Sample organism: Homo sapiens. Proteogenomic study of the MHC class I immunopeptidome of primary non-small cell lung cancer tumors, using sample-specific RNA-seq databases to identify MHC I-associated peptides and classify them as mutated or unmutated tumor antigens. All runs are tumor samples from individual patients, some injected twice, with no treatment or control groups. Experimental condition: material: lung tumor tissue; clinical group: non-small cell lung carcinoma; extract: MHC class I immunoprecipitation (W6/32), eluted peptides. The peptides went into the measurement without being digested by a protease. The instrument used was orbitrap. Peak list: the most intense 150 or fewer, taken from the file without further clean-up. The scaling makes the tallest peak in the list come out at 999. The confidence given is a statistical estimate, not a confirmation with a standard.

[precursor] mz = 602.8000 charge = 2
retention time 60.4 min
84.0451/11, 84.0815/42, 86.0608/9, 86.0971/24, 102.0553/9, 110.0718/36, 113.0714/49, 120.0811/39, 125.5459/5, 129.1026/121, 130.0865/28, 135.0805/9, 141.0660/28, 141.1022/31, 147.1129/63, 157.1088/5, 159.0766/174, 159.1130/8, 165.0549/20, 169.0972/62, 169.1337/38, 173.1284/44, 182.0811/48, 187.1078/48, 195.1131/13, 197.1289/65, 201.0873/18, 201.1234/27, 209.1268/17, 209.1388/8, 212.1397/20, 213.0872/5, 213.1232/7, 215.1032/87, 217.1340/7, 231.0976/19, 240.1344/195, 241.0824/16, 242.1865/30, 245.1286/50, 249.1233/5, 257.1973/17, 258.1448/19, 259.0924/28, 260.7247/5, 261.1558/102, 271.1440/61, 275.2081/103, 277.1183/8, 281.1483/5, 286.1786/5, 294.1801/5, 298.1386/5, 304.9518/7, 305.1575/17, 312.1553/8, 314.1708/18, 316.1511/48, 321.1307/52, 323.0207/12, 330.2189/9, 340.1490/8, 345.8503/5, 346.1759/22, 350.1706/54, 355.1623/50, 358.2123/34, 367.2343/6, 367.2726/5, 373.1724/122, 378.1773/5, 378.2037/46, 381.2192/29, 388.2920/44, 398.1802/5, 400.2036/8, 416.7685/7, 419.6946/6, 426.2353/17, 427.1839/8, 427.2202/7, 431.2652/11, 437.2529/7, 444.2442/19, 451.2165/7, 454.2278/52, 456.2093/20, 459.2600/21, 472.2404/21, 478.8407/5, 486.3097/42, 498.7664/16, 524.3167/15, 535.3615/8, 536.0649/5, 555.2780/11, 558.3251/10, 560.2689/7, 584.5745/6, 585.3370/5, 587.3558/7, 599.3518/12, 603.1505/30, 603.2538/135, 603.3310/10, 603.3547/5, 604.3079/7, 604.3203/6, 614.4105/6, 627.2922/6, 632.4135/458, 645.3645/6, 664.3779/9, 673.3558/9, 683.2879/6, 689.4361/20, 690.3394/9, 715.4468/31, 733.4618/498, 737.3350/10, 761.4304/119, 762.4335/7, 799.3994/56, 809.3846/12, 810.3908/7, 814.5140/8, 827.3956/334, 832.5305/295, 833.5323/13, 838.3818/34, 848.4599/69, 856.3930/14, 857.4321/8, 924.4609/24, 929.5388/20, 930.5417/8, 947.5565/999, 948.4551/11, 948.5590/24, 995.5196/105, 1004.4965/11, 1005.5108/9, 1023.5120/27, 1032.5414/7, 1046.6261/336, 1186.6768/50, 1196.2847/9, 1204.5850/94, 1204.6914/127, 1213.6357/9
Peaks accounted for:
mz,ion
110.0718,Imm-H
182.0811,y1
281.1483,y2
378.2037,y3
690.3394,b5
799.3994,a6
809.3846,b6-H2O
810.3908,b6-H2O iso1
827.3956,b6
924.4609,b7
995.5196,a8
1023.5120,b8
1204.5850,p
Match: RPWYSHPVY (prob. 75%)
Likely co-fragmented peptide: GTVDVTPFIKK, 2+, precursor 602.85. Ions: y1 147.1129, b2 159.0766, b3 258.1448, y2 275.2081, b4 373.1724, y3 388.2920, b5 472.2404, y4 535.3615, y5 632.4135, y6 733.4618, y7 832.5305, y8 947.5565, y9 1046.6261